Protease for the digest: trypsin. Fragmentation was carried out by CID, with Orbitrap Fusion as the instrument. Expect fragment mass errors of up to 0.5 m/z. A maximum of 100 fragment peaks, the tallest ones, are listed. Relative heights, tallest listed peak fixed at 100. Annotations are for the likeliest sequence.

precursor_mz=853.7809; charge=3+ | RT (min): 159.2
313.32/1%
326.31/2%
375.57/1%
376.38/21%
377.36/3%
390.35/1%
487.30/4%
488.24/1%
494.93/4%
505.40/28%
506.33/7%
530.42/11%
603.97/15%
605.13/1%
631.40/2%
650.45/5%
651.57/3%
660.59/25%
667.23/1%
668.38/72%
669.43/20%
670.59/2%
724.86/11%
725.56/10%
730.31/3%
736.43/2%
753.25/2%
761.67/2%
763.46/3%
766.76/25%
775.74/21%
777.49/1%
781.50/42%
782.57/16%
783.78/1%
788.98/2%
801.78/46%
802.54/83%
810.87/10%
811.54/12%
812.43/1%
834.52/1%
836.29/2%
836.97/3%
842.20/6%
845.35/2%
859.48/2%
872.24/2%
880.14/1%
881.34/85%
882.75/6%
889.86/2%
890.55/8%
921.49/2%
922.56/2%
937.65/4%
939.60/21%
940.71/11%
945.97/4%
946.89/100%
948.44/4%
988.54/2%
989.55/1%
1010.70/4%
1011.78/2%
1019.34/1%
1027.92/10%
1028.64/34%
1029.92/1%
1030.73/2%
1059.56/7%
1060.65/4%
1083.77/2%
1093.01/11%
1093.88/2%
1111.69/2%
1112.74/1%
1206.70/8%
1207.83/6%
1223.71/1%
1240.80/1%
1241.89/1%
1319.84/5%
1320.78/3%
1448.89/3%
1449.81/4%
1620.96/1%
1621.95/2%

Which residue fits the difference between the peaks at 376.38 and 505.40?
The residue matching the gap of 129.02 is glutamate (E), residue mass 129.04.

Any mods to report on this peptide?
Affirmative: a TMT 6/10/11-plex tag on the N-terminus and a TMT 6/10/11-plex tag on K19.

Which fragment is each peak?
376.38: y1 +K(+229.16)
505.40: y2 +E
668.38: y3 +Y
781.50: y4 +I
939.60: y6 +SA
1010.70: y7 +A
730.31: b5
988.54: b7 +EE
1059.56: b8 +A
530.42: b8^2+
1206.70: b9 +F
603.97: b9^2+
1319.84: b10 +L
660.59: b10^2+
1448.89: b11 +E
724.86: b11^2+
775.74: b12^2+ +T
810.87: b13^2+ +A
889.86: b15^2+ +SA
946.89: b16^2+ +I
1027.92: b17^2+ +Y
1093.01: b18^2+ +E
487.30: y2-H2O
650.45: y3-H2O
763.46: y4-H2O
921.49: y6-H2O
842.20: y13-H2O^2+
801.78: b13-H2O^2+
881.34: b15-H2O^2+
937.65: b16-H2O^2+
377.36: y1 iso1
488.24: y2-H2O iso1
506.33: y2 iso1
651.57: y3-H2O iso1
669.43: y3 iso1
782.57: y4 iso1
922.56: y6-H2O iso1
940.71: y6 iso1
989.55: b7 iso1
1011.78: y7 iso1
1060.65: b8 iso1
1207.83: b9 iso1
1320.78: b10 iso1

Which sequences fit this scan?
(+229.16)-TGENVEEAFLETASAIYEK(+229.16)
Assignment confidence: very high

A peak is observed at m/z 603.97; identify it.
Peak m/z 603.97 -> b9^2+: the first 9 residues (TGENVEEAF), charge 2+.

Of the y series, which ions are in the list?
y1, y2, y3, y4, y6 and y7.

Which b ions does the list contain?
b5, b7, b8, b9, b10, b11, b12, b13, b15, b16, b17 and b18.